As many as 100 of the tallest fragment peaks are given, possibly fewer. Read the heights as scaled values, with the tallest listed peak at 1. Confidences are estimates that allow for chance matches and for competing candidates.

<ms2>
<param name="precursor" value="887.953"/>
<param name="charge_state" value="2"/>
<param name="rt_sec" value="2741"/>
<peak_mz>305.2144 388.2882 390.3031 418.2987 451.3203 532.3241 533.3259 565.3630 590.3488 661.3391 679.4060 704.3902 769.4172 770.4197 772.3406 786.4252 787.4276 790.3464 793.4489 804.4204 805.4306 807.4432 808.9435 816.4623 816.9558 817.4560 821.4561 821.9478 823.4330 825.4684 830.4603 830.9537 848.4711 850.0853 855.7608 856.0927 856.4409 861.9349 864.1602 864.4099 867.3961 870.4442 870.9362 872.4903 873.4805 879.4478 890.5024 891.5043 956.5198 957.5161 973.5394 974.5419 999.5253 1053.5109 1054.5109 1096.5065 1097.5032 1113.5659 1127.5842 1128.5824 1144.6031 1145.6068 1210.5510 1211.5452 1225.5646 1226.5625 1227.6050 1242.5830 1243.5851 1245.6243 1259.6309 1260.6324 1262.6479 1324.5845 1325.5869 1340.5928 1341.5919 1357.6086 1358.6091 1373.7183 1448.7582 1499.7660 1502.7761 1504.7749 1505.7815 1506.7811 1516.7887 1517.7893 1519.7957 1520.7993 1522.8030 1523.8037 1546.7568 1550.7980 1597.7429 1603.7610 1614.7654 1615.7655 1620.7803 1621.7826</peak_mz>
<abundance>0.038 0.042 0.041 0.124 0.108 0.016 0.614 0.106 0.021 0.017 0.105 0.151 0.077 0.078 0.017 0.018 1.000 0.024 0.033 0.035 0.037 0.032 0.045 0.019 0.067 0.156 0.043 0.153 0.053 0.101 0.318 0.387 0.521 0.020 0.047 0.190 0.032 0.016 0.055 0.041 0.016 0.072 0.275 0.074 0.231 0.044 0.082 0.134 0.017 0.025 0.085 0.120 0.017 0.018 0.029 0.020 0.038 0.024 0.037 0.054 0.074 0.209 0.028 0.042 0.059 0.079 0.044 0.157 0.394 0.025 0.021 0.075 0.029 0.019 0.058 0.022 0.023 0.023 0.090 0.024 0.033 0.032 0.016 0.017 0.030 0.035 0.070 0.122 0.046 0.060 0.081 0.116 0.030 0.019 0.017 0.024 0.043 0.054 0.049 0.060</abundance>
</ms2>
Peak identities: tag ion (305.21), a1 (390.30), b1 (418.30), y1 (451.32), b2 (533.33), y2 (565.36), b3 (590.35), y3 (679.41), b4 (704.39), b5-H3PO4 (787.43), y4 (793.45), b5-H2O (867.40), y5-NH3 (873.48), precursor-NH3(2+) (879.45), y5 (890.50), y6-H3PO4 (973.54), y6-H2O (1053.51), b7 (1096.51), y8-H3PO4 (1144.60), b8 (1210.55), b8 M+1 (1211.55), y8-NH3 (1225.56), y8-NH3 M+1 (1226.56), y8 (1242.58), y9-H3PO4 (1259.63), b9 (1324.58), y9-NH3 (1340.59), y9-NH3 M+1 (1341.59), y9 (1357.61)
Proposed peptide: [+304.2071]-IDGNT[+79.9663]PNNNK[+304.2071] (firm)
Chemical formula: C59[13C]14H122N17[15N]4O27P
Matched intensity: 38%
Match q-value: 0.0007
Protein: Histone-lysine N-methyltransferase, H3 lysine-4 specific (PF3D7_1221000, Q8I5K3)

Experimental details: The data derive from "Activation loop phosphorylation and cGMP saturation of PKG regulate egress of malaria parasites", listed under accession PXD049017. Species sampled: Plasmodium falciparum 3D7. Recorded for this sample: strain: 3D7; material: schizonts; treatment: compound 2 for 2 h then washout for 15 min; extract: phosphopeptides (SMOAC TiO2 and Fe-NTA), high pH reversed-phase fraction; tmt mix: PKG-GFP control, pkg T695A and pkg T695E lines (rapamycin treated), 3 biological x 2 technical replicates; fraction: 4. Proteins were digested with trypsin. Run on Orbitrap Eclipse, fragmented with CID.